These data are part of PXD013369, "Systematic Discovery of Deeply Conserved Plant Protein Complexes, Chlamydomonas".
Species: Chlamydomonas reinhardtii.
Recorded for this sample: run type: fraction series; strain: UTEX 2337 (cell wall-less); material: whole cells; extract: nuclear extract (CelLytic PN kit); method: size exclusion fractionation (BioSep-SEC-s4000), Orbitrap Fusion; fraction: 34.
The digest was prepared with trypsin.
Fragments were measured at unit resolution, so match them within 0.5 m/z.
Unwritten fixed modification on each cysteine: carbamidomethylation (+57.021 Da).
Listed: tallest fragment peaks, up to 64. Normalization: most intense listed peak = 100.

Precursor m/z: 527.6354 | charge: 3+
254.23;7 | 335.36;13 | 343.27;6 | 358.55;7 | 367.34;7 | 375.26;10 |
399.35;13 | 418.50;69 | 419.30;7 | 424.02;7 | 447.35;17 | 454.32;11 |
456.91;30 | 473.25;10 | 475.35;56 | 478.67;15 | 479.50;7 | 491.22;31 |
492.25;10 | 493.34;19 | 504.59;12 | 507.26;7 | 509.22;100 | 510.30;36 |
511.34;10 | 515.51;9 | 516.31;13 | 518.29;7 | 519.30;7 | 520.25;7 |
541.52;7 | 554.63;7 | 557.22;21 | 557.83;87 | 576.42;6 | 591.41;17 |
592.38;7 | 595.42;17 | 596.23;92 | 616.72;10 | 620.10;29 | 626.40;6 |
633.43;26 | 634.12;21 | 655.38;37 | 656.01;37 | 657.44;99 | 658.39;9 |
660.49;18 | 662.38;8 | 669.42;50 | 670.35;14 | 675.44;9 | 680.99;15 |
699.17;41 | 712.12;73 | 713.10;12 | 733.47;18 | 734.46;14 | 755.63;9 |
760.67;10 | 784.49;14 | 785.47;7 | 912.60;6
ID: ASLASQLLKPVPDNK
Estimated probability: 0.99
Competing matches: none close
Modifications: none
Theoretical neutral mass: 1579.8934 Da
Precursor error: -5.7 ppm
Explained intensity: 27%
Bond coverage: 8 of 14
From protein: O-fucosyltransferase family protein (CHLRE_13g588850v5, A8HV07)
Protein positions: 130-144
Precursor neutral mass: 1579.884 Da
Order not fixed by the main ion series: Q6-L8, P10-V11, P12-K15
Peaks accounted for: y4 (473.25), y6 (669.42), y6^2 (335.36), y7^2 (399.35), y10^2 (576.42), y11^2 (620.10), y12^2 (655.38), y13^2 (712.12), y13^3 (475.35), y14^2 (755.63), b4 (343.27), b8 (784.49), b9 (912.60), b9^2 (456.91), b3-18 (254.23), y6+i (670.35), b8+i (785.47)